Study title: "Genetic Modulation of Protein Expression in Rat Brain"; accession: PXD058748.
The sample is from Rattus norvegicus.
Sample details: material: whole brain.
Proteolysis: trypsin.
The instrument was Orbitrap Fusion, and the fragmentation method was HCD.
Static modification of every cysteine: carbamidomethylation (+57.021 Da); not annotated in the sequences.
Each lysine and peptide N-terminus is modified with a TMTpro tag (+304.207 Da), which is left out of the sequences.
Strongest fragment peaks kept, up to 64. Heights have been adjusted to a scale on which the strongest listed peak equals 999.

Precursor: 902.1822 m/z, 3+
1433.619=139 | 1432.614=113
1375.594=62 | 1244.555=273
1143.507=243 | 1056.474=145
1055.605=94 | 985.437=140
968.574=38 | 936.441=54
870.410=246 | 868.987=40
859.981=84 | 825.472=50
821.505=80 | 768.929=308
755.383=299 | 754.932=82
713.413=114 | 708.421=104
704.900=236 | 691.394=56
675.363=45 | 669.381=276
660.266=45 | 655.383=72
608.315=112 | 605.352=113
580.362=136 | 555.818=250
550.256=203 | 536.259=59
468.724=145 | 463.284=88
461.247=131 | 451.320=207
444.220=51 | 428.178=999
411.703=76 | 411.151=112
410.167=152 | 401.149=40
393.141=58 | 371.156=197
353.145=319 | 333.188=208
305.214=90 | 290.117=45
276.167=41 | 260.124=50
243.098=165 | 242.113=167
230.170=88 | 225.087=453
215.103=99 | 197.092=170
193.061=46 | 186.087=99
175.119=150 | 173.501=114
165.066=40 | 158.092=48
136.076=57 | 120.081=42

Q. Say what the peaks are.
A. b8++ at 768.929, b6++ at 669.381, b4++ at 555.818, b7++ at 704.900, y1 at 451.320, y2 at 580.362, b5++ at 605.352, y3 at 708.421, y6 at 1055.605, cleaved tag at 305.214, b10-H2O++ at 859.981, y4 at 821.505, y3-NH3 at 691.394, b9++ at 825.472, F immonium at 120.081, b10++ at 868.987, y5 at 968.574

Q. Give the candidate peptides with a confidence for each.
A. KEEDVQAQISFLQEK
Probability: 99%

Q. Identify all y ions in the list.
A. y1, y2, y3, y4, y5 and y6.

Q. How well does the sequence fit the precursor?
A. Calculated m/z: 902.1828; error: -0.6 ppm.

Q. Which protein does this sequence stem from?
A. A-kinase anchoring protein 9 (Akap9, A0A0G2K548), residues 270 to 284 (not unique: other genes encoding it, 1).